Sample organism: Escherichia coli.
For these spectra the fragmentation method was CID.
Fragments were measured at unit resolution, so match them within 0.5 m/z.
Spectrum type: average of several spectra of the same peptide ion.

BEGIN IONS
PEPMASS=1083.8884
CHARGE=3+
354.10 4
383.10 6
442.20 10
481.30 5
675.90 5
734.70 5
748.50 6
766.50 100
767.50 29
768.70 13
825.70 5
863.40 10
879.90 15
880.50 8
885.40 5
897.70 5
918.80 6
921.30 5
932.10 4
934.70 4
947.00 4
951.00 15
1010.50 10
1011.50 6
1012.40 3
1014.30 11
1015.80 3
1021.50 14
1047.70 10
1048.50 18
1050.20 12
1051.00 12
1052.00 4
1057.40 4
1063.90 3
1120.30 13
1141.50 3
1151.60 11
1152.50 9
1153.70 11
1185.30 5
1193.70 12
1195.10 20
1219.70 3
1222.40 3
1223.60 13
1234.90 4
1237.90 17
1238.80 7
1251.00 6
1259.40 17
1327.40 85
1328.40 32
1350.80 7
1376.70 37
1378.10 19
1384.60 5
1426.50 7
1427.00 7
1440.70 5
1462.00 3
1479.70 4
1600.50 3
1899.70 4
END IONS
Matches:
- GGVNAVVHEFAAAC(cam)GC(cam)GIELSEAALPVKPAVR (99%)
PTMs: carbamidomethylation on C14 and carbamidomethylation on C16
Theoretical neutral mass: 3248.6434 Da
Source protein: Carbamoyl dehydratase HypE (hypE, P24193)
Position in protein: 225-256
Peaks accounted for: y7+ 766.50 | y25++ 1327.40 | y26++ 1376.70 | y7+ M+1 767.50 | y12+ 1237.90 | y10+ 1021.50 | b13+ 1223.60 | y22++ 1120.30 | y19++ 1014.30 | y4+ 442.20 | b9+ 863.40 | b10+ 1010.50 | y13+ 1350.80 | y27++ 1426.50 | y12+ M+1 1238.80 | b10+ M+1 1011.50 | y7-H2O+ 748.50 | y13++ 675.90 | b6-NH3+ 481.30 | y23-H2O++ 1185.30 | b15+ 1440.70 | y16++ 825.70 | b19+ 1899.70 | y12-H2O+ 1219.70 | b23-H2O++ 1141.50 | b16+ 1600.50